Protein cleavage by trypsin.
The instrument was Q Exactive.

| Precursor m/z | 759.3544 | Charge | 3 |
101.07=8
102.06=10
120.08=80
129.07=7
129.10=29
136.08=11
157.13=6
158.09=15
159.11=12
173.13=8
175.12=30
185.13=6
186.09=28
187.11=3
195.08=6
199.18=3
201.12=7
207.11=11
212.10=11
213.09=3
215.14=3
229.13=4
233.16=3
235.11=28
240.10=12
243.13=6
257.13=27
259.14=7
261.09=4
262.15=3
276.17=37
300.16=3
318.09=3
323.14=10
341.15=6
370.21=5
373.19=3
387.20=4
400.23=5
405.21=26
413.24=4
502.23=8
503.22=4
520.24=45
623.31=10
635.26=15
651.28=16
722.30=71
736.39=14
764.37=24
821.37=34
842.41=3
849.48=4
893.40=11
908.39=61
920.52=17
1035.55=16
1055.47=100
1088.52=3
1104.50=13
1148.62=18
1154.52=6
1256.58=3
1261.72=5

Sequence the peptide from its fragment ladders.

For the precursor at m/z 759.3544 in charge state 3+, the neutral mass is 2275.041 Da.

y series read C-terminus first; origin at water plus a proton (19.018):
y1 175.12: +156.10 = R
y2 276.17: +101.05 = T
y3 405.21: +129.04 = E
y5 635.26: +230.05 = perhaps D + D
y6 722.30: +87.04 = S
y7 821.37: +99.07 = V
y8 908.39: +87.02 = S
y9 1055.47: +147.08 = F
y10 1154.52: +99.05 = V
What remains between the final y ion and the whole peptide (MH+)? 1121.53 = an open gap

b-ion ladder, read starting at the N-terminus, from a single proton (1.007):
b 520.24: +519.23 = an open gap
b 651.28: +131.04 = M
b 764.37: +113.09 = L/I
b 893.40: +129.03 = E

Across the two ladders, b 893.40 to the complement of y 1154.52: 229.14 = a gap, perhaps K + T

What the steps support is [519.23]MLE[229.14]VFSVS[230.05]ETR; they leave the rest open. Each L may be isoleucine.

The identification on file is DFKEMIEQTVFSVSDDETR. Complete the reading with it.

519.23 = DFKE (calculated 519.233)
229.14 = QT (calculated 229.106)
230.05 = DD (calculated 230.054)
The whole peptide comes to 2275.031 Da, against 2275.041 measured.

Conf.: 99%
Labelled peaks: 175.12 y1; 276.17 y2; 405.21 y3; 635.26 y5; 722.30 y6; 821.37 y7; 908.39 y8; 1055.47 y9; 1154.52 y10; 520.24 b4; 651.28 b5; 764.37 b6; 893.40 b7; 158.09 y1-NH3; 259.14 y2-NH3; 387.20 y3-H2O; 373.19 b3-H2O; 502.23 b4-H2O; 503.22 b4-NH3; 1104.50 b9-H2O; 235.11 a2; 159.11 internal SV-CO; 173.13 internal TV-CO; 187.11 internal SV; 201.12 internal TV; 215.14 internal IE-CO; 243.13 internal IE; 261.09 internal EM; 318.09 internal SDD; 101.07 Imm-Q; 102.06 Imm-E; 120.08 Imm-F
Probably co-isolated: NAALLDALIGVYER (2+), giving 186.09 b2; 257.13 b3; 370.21 b4; 623.31 y5; 920.52 y8; 1035.55 y9; 1261.72 y11